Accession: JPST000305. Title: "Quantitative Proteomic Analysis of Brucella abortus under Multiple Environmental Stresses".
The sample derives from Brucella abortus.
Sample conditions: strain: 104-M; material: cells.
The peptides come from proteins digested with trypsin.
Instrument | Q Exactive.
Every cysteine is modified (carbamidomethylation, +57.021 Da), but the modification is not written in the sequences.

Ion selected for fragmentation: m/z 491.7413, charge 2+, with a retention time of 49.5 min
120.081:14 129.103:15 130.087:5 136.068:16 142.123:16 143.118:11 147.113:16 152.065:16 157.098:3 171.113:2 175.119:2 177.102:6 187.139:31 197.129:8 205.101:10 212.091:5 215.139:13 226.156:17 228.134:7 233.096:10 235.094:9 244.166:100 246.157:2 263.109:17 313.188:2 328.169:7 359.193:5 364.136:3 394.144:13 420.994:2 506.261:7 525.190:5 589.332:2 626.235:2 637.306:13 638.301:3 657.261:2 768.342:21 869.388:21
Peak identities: 147.113: y(1)+ +K, 244.166: y(2)+ +P, 359.193: y(3)+ +D, 506.261: y(4)+ +F, 637.306: y(5)+ +M, 768.342: y(6)+ +M, 869.388: y(7)+ +T, 215.139: b(2)+ +IT, 129.103: y(1)-H2O+, 130.087: y(1)-NH3+, 226.156: y(2)-H2O+, 197.129: b(2)-H2O+, 328.169: b(3)-H2O+, 205.101: internal TM-CO, 233.096: internal TM, 364.136: internal TMM, 394.144: internal MFD, 120.081: Imm-F
Possible identities:
- ITMMFDPK: 0.99
PTMs: none | Formula: C44H71N9O12S2 | Bonds covered: 7 of 7